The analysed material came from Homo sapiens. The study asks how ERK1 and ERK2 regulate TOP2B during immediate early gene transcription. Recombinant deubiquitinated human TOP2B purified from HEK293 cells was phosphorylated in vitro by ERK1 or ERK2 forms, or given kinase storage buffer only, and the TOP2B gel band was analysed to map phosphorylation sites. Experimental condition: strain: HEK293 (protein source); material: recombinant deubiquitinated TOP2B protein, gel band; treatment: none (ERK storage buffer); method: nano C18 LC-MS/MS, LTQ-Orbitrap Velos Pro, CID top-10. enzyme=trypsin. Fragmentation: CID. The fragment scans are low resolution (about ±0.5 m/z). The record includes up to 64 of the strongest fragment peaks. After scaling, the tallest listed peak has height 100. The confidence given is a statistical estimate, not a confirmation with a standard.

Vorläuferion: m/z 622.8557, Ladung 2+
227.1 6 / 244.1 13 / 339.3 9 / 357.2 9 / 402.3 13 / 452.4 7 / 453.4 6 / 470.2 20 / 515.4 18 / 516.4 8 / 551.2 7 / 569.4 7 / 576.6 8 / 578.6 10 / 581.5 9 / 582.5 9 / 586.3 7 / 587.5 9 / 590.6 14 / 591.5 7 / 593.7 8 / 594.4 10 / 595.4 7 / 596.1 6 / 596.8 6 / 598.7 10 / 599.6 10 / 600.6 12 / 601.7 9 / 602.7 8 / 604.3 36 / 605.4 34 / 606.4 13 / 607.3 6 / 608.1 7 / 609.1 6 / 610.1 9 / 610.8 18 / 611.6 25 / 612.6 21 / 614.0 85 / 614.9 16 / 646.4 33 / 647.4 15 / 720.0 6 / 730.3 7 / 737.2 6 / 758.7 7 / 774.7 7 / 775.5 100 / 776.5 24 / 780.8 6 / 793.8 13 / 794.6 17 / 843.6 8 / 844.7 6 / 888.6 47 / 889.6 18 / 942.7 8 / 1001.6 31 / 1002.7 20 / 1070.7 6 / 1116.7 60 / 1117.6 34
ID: KDLIQ(+0.98)MLVQR [0.99]
Backbone bonds with an ion: 9 of 9
Protein match: DNA topoisomerase 2-beta (TOP2B, Q02880)
Protein positions: 1092-1101
Observed mass: 1243.697 Da
Peak annotations:
227.1 6 b2-NH3 / 244.1 13 b2 / 339.3 9 b3-H2O / 357.2 9 b3 / 402.3 13 y3 / 452.4 7 b4-H2O / 453.4 6 ? / 470.2 20 ? / 515.4 18 y4 / 516.4 8 y4 isotope / 551.2 7 ? / 569.4 7 ? / 576.6 8 ? / 578.6 10 ? / 581.5 9 ? / 582.5 9 b5-NH3 / 586.3 7 ? / 587.5 9 ? / 590.6 14 ? / 591.5 7 ? / 593.7 8 ? / 594.4 10 ? / 595.4 7 ? / 596.1 6 ? / 596.8 6 ? / 598.7 10 ? / 599.6 10 ? / 600.6 12 ? / 601.7 9 ? / 602.7 8 ? / 604.3 36 ? / 605.4 34 ? / 606.4 13 ? / 607.3 6 ? / 608.1 7 ? / 609.1 6 ? / 610.1 9 ? / 610.8 18 ? / 611.6 25 ? / 612.6 21 ? / 614.0 85 precursor-H2O^2+ / 614.9 16 ? / 646.4 33 y5 / 647.4 15 y5 isotope / 720.0 6 ? / 730.3 7 b6 / 737.2 6 ? / 758.7 7 ? / 774.7 7 ? / 775.5 100 y6 / 776.5 24 y6 isotope / 780.8 6 ? / 793.8 13 ? / 794.6 17 ? / 843.6 8 b7 / 844.7 6 ? / 888.6 47 y7 / 889.6 18 y7 isotope / 942.7 8 b8 / 1001.6 31 y8 / 1002.7 20 y8 isotope / 1070.7 6 b9 / 1116.7 60 y9 / 1117.6 34 y9 isotope